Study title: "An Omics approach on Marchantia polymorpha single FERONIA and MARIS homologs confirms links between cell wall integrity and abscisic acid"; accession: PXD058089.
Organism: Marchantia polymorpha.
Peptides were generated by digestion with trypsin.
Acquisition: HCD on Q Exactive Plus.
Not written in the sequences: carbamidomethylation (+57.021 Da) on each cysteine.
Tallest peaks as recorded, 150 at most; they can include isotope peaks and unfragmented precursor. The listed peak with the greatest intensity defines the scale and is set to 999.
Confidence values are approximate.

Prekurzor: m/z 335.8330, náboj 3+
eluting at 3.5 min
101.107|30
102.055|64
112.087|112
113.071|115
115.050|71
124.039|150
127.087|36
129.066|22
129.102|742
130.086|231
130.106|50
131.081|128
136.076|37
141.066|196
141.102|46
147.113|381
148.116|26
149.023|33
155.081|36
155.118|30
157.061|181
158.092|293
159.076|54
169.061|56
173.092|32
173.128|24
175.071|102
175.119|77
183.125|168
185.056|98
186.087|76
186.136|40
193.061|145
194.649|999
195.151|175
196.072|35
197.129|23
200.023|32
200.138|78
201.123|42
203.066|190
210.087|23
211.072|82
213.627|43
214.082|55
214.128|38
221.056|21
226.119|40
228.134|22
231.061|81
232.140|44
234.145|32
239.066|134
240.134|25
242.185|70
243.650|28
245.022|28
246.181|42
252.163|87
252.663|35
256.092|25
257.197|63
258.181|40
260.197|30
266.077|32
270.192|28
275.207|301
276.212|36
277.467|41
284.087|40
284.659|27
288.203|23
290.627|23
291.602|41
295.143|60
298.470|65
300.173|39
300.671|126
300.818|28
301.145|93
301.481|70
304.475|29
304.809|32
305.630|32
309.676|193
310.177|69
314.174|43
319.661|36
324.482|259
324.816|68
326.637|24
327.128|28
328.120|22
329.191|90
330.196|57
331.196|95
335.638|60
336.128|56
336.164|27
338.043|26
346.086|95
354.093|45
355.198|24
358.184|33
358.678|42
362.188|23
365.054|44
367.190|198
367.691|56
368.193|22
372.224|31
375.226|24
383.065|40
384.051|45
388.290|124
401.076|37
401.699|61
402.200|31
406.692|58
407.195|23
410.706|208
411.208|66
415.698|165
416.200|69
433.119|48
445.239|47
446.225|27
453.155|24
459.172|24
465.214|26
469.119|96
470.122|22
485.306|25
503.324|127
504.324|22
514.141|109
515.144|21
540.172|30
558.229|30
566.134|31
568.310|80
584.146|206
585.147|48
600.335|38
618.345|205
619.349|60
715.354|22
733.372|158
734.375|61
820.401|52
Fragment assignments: 147.113 y1, 275.207 y2, 388.290 y3, 194.649 y3(2+), 252.163 y4(2+), 618.345 y5, 309.676 y5(2+), 733.372 y6, 367.190 y6(2+), 820.401 y7, 410.706 y7(2+), 446.225 y8(2+), 186.087 b2, 129.102 y1-H2O, 130.086 y1-NH3, 257.197 y2-H2O, 258.181 y2-NH3, 186.136 y3-NH3(2+), 485.306 y4-H2O, 243.650 y4-NH3(2+), 600.335 y5-H2O, 300.671 y5-H2O(2+), 358.184 y6-H2O(2+), 358.678 y6-NH3(2+), 401.699 y7-H2O(2+), 169.061 b2-NH3, 256.092 b3-NH3, 158.092 a2, 131.081 AS-CO internal, 141.066 AS-H2O internal, 159.076 AS internal, 175.071 SD-CO internal, 185.056 SD-H2O internal, 203.066 SD internal, 231.061 DD internal, 242.185 LK internal, 346.086 DDD internal, 433.119 SDDD internal, 459.172 DDDL internal, 101.107 K immonium, 130.106 y1-H2O 13C, 148.116 y1 13C, 195.151 y3(2+) 13C, 252.663 y4(2+) 13C, 276.212 y2 13C, 310.177 y5(2+) 13C, 367.691 y6(2+) 13C, 368.193 y6(2+) 13C2, 402.200 y7-H2O(2+) 13C, 411.208 y7(2+) 13C, 619.349 y5 13C, 734.375 y6 13C
Best match: NASDDDLKK
Match confidence: very strong
Modified residues: none | Molecular formula: C40H68N12O18 | Intensity explained: 55%